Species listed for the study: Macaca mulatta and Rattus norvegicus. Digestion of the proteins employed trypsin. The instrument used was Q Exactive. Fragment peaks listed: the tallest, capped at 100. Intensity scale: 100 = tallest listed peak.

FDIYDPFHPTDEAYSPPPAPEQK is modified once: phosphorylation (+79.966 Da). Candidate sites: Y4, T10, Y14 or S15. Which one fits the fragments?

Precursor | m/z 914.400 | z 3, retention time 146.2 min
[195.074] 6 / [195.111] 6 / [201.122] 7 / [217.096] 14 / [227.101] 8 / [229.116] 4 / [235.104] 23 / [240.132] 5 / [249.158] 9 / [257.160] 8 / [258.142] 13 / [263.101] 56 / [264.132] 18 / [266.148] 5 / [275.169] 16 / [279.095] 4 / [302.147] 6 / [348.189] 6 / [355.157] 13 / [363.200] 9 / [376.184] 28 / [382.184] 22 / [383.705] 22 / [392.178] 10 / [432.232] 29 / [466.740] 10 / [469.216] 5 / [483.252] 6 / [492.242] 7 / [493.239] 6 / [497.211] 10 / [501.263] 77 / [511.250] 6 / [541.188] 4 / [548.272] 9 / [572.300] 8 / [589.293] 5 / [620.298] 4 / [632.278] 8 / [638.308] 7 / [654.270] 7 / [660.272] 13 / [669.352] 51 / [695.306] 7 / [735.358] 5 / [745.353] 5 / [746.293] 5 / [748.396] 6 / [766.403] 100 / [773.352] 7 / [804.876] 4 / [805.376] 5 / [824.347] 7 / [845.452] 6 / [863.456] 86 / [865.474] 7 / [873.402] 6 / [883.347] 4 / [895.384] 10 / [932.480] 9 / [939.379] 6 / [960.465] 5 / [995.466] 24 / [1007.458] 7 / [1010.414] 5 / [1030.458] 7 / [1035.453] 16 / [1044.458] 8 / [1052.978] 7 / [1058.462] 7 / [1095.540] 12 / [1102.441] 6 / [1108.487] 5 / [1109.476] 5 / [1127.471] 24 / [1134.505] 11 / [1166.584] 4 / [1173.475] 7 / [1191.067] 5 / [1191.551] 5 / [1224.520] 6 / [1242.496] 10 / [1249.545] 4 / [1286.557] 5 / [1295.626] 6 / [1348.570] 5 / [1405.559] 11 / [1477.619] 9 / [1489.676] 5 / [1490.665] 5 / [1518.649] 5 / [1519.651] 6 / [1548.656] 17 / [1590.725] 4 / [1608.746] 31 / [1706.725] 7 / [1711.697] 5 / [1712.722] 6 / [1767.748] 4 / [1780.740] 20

The site that agrees with y9 at 1030.458 and b14 at 1711.697 is S15 and not Y14. S15, not T10, is consistent with y9 at 1030.458, b12 at 1477.619 and b13 at 1548.656. When tested against b8 at 1035.453, b12 at 1477.619 and b13 at 1548.656, the placement at S15 holds and the placement at Y4 does not. FDIYDPFHPTDEAYS[+79.9663]PPPAPEQK, with S15 as the site.

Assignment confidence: 99%
Ion assignments:
766.403,y7
863.456,y8
501.263,y4
263.101,b2
669.352,y6
1608.746,y15-H3PO4
432.232,y8++
376.184,b3
995.466,y18-H3PO4++
235.104,a2
383.705,y7++
382.184,int. PFH
1780.740,b15-H3PO4
1548.656,b13
275.169,y2
1035.453,b8
258.142,y2-NH3
355.157,int. PEQ
1095.540,y10-H3PO4
1134.505,y20-H3PO4++
392.178,int. DIY
497.211,int. DPFH
466.740,y9-H3PO4++
548.272,y10-H3PO4++
1477.619,b12
363.200,int. PPPA
932.480,y9-H3PO4
257.160,y2-H2O
572.300,y5
227.101,int. PE
1044.458,y18++
201.122,int. DI-CO
654.270,b5
492.242,int. PPAPE
1052.978,y19-H3PO4++
1007.458,a8
695.306,int. PFHPTD
1706.725,y15
1030.458,y9
483.252,y4-H2O
748.396,y7-H2O
348.189,a3
195.111,int. PP
845.452,y8-H2O
873.402,y16-H3PO4++
1295.626,y12-H3PO4
1711.697,b14
805.376,y15-H3PO4++ 13C
266.148,int. PPA
1348.570,b11
589.293,int. PPPAPE
746.293,y13-NH3++
1166.584,y11-H3PO4
229.116,int. DI
620.298,int. PPAPEQ
804.876,y15-H3PO4++
279.095,int. YD